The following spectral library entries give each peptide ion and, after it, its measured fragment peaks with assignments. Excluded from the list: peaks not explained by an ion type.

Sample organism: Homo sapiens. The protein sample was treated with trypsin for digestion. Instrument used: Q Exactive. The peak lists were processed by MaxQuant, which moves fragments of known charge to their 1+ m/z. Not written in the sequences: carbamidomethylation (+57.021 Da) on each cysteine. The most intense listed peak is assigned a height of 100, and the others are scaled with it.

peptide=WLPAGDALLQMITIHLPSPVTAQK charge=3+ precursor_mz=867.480
[
110.072		2 [Imm-H]
141.102		3 [internal PA-CO]
159.091		2 [Imm-W]
169.097		3 [internal PA]
272.175		22 [a2]
300.171		7 [b2]
341.146		4 [internal PAGD]
412.183		2 [internal PAGDA]
447.255		2 [y4]
525.267		3 [internal PAGDAL]
643.380		1 [y6]
827.461		18 [y8]
940.545		5 [y9]
1077.605		8 [y10]
1404.824		1 [y13]
1663.922		2 [y15]
1777.006		6 [y16]
1890.083		4 [y17]
1961.120		5 [y18]
2133.170		11 [y20]
2204.212		8 [y21]
2283.238		2 [y22-H2O]
2301.260		100 [y22]
2414.348		1 [y23]
]
Posterior probability: 99%